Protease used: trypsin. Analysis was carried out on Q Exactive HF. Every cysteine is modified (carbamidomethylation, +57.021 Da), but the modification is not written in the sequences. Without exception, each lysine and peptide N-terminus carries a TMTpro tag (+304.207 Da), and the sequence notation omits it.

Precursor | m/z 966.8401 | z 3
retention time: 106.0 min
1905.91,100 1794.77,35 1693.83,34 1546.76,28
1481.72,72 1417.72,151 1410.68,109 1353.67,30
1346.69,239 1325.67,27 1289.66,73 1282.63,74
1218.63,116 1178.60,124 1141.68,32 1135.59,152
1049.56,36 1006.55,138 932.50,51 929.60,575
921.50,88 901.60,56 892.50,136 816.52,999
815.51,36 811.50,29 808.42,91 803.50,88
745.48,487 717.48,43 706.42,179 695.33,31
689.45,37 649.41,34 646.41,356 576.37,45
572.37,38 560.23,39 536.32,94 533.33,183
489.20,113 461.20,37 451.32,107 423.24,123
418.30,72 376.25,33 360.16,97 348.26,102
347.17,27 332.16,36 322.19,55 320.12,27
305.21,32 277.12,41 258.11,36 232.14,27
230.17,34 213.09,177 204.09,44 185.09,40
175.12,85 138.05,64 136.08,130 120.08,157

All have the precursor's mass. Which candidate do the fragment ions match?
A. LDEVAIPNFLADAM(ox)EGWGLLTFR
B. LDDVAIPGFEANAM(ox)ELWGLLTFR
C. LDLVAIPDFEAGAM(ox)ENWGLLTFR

C, LDLVAIPDFEAGAM(ox)ENWGLLTFR. Matched fragment ions of the b and y series: 9 for A, 9 for B and 20 for C.

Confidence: 99%
Interpreted peaks:
  175.12 y1
  322.19 y2
  423.24 y3
  536.32 y4
  649.41 y5
  706.42 y6
  892.50 y7
  1006.55 y8
  1135.59 y9
  1282.63 y10
  1353.67 y11
  1410.68 y12
  1481.72 y13
  418.30 b1
  533.33 b2
  646.41 b3
  745.48 b4
  816.52 b5
  929.60 b6
  1141.68 b8
  1218.63 y10-CH4SO
  1289.66 y11-CH4SO
  1346.69 y12-CH4SO
  1417.72 y13-CH4SO
  1546.76 y14-CH4SO
  1693.83 y15-CH4SO
  1905.91 y17-CH4SO
  717.48 a4
  901.60 a6
  185.09 internal PD-CO
  213.09 internal PD
  258.11 internal EAG
  277.12 internal FE
  360.16 internal PDF
  489.20 internal PDFE
  560.23 internal PDFEA
  120.08 imm F
  305.21 cleaved tag